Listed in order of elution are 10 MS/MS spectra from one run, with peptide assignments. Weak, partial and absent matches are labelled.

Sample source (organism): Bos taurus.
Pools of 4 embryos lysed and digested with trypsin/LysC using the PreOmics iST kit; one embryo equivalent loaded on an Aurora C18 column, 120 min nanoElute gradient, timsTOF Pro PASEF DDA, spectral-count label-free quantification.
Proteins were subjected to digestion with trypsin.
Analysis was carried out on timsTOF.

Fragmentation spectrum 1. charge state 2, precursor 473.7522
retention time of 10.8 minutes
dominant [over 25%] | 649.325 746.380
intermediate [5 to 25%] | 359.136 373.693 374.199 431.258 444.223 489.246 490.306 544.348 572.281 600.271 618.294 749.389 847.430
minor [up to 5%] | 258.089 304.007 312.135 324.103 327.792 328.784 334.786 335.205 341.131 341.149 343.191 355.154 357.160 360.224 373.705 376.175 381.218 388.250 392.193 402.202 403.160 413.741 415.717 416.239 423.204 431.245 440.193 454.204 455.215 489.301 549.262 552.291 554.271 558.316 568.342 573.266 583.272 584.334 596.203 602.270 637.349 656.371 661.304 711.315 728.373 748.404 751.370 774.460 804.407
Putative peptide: VTPC[Carbamidomethyl]TLQK
ID confidence: 99%
Next best: none in contention
Peak assignments: 258.089 = PC[Carbamidomethyl] internal | 359.136 = TPC[Carbamidomethyl] internal | 373.693 = y6++ | 388.250 = y3 | 440.193 = b4-H2O | 489.301 = y4 | 649.325 = y5 | 728.373 = y6-H2O | 746.380 = y6 | 847.430 = y7

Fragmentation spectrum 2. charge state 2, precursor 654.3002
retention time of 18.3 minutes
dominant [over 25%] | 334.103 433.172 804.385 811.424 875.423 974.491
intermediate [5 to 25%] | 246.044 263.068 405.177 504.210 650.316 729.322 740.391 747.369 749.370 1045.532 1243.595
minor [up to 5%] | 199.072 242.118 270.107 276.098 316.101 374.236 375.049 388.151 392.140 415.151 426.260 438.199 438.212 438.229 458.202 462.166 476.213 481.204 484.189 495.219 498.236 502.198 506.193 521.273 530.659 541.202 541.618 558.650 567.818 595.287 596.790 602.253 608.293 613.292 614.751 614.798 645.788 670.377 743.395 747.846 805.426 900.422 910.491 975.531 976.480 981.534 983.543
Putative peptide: DM[Oxidation]AVAGPEM[Oxidation]QVK
ID confidence: 99%
Next best: none in contention
Peak assignments: 263.068 = b2 | 270.107 = b3-CH4SO | 276.098 = M[Oxidation]Q internal | 316.101 = b3-H2O | 334.103 = b3 | 374.236 = y3 | 405.177 = a4 | 433.172 = b4 | 438.212 = y8++ | 476.213 = a5 | 504.210 = b5 | 521.273 = y4 | 596.790 = y11++ | 645.788 = parent-NH3++ | 650.316 = y5 | 740.391 = y7-CH4SO | 747.369 = y6 | 804.385 = y7 | 811.424 = y8-CH4SO | 875.423 = y8 | 910.491 = y9-CH4SO | 974.491 = y9 | 981.534 = y10-CH4SO | 1045.532 = y10

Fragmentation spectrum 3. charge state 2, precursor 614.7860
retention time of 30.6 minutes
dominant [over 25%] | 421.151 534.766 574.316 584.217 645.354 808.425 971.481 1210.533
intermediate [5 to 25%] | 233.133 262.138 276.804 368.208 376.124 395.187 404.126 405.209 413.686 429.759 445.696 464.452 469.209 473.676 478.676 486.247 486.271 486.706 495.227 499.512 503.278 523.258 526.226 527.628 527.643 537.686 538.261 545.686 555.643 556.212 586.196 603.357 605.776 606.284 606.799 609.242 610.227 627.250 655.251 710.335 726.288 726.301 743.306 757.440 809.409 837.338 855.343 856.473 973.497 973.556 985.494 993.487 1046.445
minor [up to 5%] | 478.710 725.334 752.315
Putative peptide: C[Carbamidomethyl]PYYAAQLDK
ID confidence: 99%
Next best: none in contention
Peak assignments: 262.138 = y2 | 421.151 = b3 | 469.209 = YYAA internal | 486.247 = y8++ | 503.278 = y4 | 534.766 = y9++ | 574.316 = y5 | 584.217 = b4 | 605.776 = parent-H2O++ | 645.354 = y6 | 655.251 = b5 | 726.288 = b6 | 808.425 = y7 | 971.481 = y8

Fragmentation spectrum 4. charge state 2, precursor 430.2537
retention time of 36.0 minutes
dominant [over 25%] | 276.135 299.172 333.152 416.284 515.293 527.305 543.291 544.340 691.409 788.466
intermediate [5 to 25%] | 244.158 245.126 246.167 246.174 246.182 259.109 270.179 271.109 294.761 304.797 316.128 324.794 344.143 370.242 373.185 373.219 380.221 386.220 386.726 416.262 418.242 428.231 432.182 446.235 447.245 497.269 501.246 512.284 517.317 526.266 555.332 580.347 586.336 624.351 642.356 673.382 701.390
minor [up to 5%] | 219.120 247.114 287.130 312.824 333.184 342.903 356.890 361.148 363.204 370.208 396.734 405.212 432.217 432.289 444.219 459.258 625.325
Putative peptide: APFQGLVK
ID confidence: 99%
Next best: none in contention
Peak assignments: 246.182 = y2 | 270.179 = GLV internal | 299.172 = QGL internal | 333.152 = FQG internal | 373.185 = PFQ internal | 386.220 = y7-NH3++ | 416.284 = y4 | 444.219 = b4 | 446.235 = FQGL internal | 501.246 = b5 | 527.305 = y5-NH3 | 543.291 = PFQGL internal | 544.340 = y5 | 642.356 = PFQGLV internal | 691.409 = y6 | 788.466 = y7

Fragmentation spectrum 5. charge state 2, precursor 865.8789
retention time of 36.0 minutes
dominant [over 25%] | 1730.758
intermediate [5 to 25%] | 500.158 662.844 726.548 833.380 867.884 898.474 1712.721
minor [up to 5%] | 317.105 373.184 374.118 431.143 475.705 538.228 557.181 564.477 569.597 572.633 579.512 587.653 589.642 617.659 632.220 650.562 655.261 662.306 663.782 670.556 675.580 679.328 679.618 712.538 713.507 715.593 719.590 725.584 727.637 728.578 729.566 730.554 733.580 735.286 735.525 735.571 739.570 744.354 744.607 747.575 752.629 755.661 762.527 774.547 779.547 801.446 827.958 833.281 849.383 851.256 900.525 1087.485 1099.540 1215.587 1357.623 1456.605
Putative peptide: DEESGGGSNPFQHLEK
ID confidence: 60%
Next best: none in contention
Peak assignments: 374.118 = b3 | 500.158 = b5-H2O | 557.181 = b6-H2O | 632.220 = b7 | 679.328 = y13++ | 833.281 = b9 | 898.474 = y7 | 1099.540 = y9 | 1357.623 = y13 | 1730.758 = parent

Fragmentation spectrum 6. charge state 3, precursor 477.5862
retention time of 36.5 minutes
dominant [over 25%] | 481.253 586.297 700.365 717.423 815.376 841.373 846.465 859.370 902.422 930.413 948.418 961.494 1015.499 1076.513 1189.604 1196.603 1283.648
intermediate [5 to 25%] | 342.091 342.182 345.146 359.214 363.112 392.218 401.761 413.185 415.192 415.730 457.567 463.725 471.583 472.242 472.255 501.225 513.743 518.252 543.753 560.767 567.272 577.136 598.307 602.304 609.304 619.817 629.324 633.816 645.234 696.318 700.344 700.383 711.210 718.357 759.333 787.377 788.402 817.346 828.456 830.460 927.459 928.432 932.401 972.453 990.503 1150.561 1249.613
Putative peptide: QLLDDEERLTAK
ID confidence: 90%
Next best: none in contention
Peak assignments: 359.214 = y6++ | 415.192 = EER internal | 471.583 = parent-H2O+++ | 472.242 = y8-H2O++ | 481.253 = y8++ | 567.272 = b5-H2O | 586.297 = y10-H2O++ | 598.307 = b10-H2O++ | 633.816 = b11-H2O++ | 696.318 = b6-H2O | 717.423 = y6 | 828.456 = y7-H2O | 846.465 = y7 | 961.494 = y8 | 1076.513 = y9 | 1189.604 = y10

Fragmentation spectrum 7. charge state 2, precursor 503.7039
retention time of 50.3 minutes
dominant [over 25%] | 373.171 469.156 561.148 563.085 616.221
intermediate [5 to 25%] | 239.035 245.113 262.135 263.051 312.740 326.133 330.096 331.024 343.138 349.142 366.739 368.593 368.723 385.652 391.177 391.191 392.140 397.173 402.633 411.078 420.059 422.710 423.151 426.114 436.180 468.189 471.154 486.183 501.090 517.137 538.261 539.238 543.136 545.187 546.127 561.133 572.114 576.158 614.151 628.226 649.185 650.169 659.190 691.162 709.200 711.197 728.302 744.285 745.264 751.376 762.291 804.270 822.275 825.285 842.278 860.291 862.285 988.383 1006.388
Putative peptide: NEEGGEEDK
ID confidence: 75%
Next best: none in contention
Peak assignments: 245.113 = y2-NH3 | 373.171 = y3-H2O | 616.221 = b6 | 745.264 = b7 | 842.278 = b8-H2O | 860.291 = b8

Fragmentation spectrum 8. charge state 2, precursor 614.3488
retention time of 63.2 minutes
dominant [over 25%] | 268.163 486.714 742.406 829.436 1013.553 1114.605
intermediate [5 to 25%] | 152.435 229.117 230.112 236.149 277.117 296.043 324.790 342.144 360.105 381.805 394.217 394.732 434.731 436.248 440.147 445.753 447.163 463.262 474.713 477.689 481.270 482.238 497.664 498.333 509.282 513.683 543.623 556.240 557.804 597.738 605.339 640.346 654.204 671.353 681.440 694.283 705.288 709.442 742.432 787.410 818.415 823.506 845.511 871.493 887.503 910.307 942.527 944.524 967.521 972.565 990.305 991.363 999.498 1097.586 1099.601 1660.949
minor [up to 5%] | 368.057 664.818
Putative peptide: ITAISEDLLPR
ID confidence: 99%
Next best: none in contention
Peak assignments: 229.117 = DL internal | 268.163 = b3-H2O | 498.333 = y4 | 557.804 = y10++ | 605.339 = parent-H2O++ | 742.406 = y6 | 829.436 = y7 | 942.527 = y8 | 1013.553 = y9 | 1097.586 = y10-NH3 | 1114.605 = y10

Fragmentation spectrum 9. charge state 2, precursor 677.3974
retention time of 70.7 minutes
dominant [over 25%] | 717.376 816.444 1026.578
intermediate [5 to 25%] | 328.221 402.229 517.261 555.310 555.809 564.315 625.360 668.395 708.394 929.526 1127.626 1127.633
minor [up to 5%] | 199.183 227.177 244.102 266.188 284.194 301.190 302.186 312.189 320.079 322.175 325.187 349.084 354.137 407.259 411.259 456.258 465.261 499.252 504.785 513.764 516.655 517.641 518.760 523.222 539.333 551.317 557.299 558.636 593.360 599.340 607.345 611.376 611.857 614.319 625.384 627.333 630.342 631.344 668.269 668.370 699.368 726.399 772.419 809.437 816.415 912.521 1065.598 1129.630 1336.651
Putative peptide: ILTPLVSLDTPGK
ID confidence: 99%
Next best: none in contention
Peak assignments: 199.183 = a2 | 227.177 = b2 | 301.190 = y3 | 312.189 = LTP internal | 328.221 = b3 | 402.229 = y4 | 407.259 = b4-H2O | 411.259 = TPLV internal | 456.258 = y9-H2O++ | 465.261 = y9++ | 499.252 = y5-H2O | 504.785 = y10-H2O++ | 517.261 = y5 | 555.310 = y11-H2O++ | 555.809 = y11-NH3++ | 564.315 = y11++ | 611.857 = y12-H2O++ | 630.342 = y6 | 668.395 = parent-H2O++ | 699.368 = y7-H2O | 717.376 = y7 | 816.444 = y8 | 929.526 = y9 | 1026.578 = y10 | 1127.633 = y11

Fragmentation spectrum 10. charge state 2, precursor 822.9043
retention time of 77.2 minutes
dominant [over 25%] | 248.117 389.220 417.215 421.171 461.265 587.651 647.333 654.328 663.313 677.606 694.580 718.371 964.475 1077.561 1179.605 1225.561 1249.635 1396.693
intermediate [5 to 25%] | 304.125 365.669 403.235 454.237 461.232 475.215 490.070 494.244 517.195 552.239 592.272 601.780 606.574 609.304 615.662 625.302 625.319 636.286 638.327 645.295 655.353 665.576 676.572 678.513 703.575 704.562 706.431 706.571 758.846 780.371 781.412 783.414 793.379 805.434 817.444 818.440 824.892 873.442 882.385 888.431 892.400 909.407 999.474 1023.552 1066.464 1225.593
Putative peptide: GFDFTLM[Oxidation]VAGESGLGK
ID confidence: 90%
Next best: none in contention
Peak assignments: 461.265 = y5 | 647.333 = y7 | 654.328 = y13-H2O++ | 663.313 = b6-H2O | 718.371 = y8 | 817.444 = y9 | 909.407 = b8-H2O | 964.475 = y10 | 1077.561 = y11